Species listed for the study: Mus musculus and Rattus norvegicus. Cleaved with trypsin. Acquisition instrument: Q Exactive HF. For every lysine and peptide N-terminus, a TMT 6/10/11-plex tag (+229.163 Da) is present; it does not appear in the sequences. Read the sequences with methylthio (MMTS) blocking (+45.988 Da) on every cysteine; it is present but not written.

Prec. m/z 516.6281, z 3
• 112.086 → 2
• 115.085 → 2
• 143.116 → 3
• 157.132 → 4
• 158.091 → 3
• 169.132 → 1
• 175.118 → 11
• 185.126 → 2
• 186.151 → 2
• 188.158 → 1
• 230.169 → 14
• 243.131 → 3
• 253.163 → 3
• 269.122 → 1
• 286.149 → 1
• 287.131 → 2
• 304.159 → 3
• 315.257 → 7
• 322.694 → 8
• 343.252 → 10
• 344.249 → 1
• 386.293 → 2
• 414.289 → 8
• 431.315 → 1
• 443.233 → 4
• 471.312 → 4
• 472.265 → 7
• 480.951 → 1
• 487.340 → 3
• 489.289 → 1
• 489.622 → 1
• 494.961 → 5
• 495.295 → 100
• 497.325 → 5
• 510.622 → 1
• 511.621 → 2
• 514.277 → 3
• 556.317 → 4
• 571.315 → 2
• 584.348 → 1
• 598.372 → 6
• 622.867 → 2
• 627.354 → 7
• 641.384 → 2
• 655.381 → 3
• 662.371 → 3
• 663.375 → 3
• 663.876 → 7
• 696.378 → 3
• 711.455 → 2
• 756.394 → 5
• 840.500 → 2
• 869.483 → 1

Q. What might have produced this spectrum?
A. LATM[+15.9949]LEALRER
Chance of being right: 99%

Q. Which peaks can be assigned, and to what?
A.
mz,ion
112.086,immonium R-NH3
158.091,y_1-NH3
175.118,y_1
230.169,cleaved tag
286.149,y_2-H2O
287.131,y_2-NH3
304.159,y_2
315.257,a_1
322.694,y_5(2+)
343.252,b_1
386.293,a_2
414.289,b_2
443.233,y_3-NH3
487.340,a_3
495.295,precursor-CH4SO(3+)
497.325,b_3-H2O
510.622,precursor-H2O(3+)
556.317,y_4-NH3
598.372,b_4-CH4SO
622.867,b_9(2+)
627.354,y_5-NH3
662.371,b_4
711.455,b_5-CH4SO
756.394,y_6-NH3
840.500,b_6-CH4SO
869.483,y_7-NH3

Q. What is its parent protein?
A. Caveolae-associated protein 3 (Cavin3, Q91VJ2, Mus musculus), residues 32 to 42; the same sequence is also encoded elsewhere (other genes: 1).

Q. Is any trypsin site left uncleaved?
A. Yes, 1: after R9.